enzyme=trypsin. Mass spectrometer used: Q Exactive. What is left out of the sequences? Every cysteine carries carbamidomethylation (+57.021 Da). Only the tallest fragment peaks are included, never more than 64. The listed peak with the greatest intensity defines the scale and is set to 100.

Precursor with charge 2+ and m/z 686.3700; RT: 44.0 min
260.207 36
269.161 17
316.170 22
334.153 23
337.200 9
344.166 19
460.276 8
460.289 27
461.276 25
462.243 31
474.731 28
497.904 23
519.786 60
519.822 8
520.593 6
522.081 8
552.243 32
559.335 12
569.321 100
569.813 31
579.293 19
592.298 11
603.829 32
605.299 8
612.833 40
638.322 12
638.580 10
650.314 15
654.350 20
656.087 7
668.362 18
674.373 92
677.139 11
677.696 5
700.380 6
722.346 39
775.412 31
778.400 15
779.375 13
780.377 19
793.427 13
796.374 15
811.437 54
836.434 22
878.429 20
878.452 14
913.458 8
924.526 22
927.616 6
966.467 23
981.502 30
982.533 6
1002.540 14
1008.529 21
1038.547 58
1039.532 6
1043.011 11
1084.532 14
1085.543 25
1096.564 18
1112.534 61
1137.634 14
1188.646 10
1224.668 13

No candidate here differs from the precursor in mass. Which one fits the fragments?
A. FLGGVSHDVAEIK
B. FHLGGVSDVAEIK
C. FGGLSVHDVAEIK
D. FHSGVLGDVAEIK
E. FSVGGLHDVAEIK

Answer: E (FSVGGLHDVAEIK). Totals of matched b and y ions: 7 for A, 6 for B, 8 for C, 6 for D and 12 for E.

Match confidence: confident, 99%
Ions assigned: {"y(4)": 460.276, "y(5)": 559.335, "y(6)": 674.373, "y(7)": 811.437, "y(8)": 924.526, "y(10)": 1038.547, "y(10)^2": 519.786, "y(11)": 1137.634, "y(11)^2": 569.321, "y(12)": 1224.668, "y(12)^2": 612.833, "b(11)": 1112.534, "y(7)-18": 793.427, "y(12)-18^2": 603.829, "b(3)-18": 316.170}